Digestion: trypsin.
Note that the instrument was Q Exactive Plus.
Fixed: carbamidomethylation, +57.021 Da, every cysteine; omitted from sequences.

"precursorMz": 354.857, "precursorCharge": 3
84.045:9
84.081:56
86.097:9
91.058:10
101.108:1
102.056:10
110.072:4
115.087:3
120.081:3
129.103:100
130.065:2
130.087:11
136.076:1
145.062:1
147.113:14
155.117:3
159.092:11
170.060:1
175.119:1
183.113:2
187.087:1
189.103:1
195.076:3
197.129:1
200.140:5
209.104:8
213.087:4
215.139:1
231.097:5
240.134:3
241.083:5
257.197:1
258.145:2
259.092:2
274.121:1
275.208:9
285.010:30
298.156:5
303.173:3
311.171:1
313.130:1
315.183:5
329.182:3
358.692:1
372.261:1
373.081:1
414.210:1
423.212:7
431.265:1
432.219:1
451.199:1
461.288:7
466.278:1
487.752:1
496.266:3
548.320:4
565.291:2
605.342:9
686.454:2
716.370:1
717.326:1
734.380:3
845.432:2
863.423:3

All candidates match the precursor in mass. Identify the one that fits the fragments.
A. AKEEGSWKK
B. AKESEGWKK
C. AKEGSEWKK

Chosen: A (AKEEGSWKK).

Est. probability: 99%
Interpreted peaks: 147.113 = y1 | 275.208 = y2 | 461.288 = y3 | 548.320 = y4 | 605.342 = y5 | 303.173 = y5(2+) | 734.380 = y6 | 863.423 = y7 | 432.219 = y7(2+) | 496.266 = y8(2+) | 200.140 = b2 | 329.182 = b3 | 129.103 = y1-H2O | 130.087 = y1-NH3 | 257.197 = y2-H2O | 716.370 = y6-H2O | 358.692 = y6-H2O(2+) | 423.212 = y7-H2O(2+) | 487.752 = y8-NH3(2+) | 183.113 = b2-NH3 | 311.171 = b3-H2O | 84.045 = E-H2O immonium | 84.081 = K-NH3 immonium | 101.108 = K immonium | 102.056 = E immonium | 159.092 = W immonium